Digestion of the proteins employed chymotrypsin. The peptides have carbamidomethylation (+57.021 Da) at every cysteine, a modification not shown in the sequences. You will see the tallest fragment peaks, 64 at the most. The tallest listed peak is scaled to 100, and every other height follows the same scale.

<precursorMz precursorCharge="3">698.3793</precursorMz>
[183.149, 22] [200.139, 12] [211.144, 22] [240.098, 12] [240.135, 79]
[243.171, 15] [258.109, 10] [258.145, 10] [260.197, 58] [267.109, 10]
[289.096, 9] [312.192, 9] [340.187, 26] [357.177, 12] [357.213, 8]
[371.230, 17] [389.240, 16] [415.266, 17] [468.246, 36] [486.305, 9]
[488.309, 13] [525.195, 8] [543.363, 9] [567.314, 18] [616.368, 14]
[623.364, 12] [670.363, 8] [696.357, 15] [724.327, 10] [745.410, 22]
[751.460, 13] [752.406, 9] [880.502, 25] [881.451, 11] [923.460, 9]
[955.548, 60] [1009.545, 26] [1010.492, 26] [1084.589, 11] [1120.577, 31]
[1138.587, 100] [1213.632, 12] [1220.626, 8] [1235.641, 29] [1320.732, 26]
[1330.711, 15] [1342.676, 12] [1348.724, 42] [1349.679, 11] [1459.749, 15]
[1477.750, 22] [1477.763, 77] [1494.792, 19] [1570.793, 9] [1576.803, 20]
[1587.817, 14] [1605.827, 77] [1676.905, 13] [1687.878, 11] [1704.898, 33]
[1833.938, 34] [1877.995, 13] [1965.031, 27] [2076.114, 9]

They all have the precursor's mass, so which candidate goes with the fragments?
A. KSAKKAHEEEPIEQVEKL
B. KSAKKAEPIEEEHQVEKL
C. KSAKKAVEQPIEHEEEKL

A, sequence KSAKKAHEEEPIEQVEKL. b and y ion matches: 23 for A, 12 for B and 8 for C.

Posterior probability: 99%
Matched peaks:
y(2) 260.197
y(3) 389.240
y(4) 488.309
y(5) 616.368
y(6) 745.410
y(8) 955.548
y(9) 1084.589
y(10) 1213.632
y(11) 1342.676
y(16) 1877.995
y(17) 1965.031
b(4) 415.266
b(5) 543.363
b(7) 751.460
b(8) 880.502
b(9) 1009.545
b(10) 1138.587
b(11) 1235.641
b(12) 1348.724
b(13) 1477.763
b(14) 1605.827
b(15) 1704.898
b(16) 1833.938
y(2)-NH3 243.171
y(3)-H2O 371.230
b(10)-H2O 1120.577
b(12)-H2O 1330.711
b(13)-H2O 1459.749
b(14)-H2O 1587.817
b(15)-NH3 1687.878
a(12) 1320.732
a(15) 1676.905
internal PI-CO 183.149
internal AK 200.139
internal PI 211.144
internal EQ-H2O 240.098
internal EK-H2O 240.135
internal EQ 258.109
internal EK 258.145
internal HE 267.109
internal EPI 340.187
internal EQV 357.177
internal VEK 357.213
internal PIEQ 468.246
internal HEEE 525.195
internal PIEQV 567.314
internal PIEQVE 696.357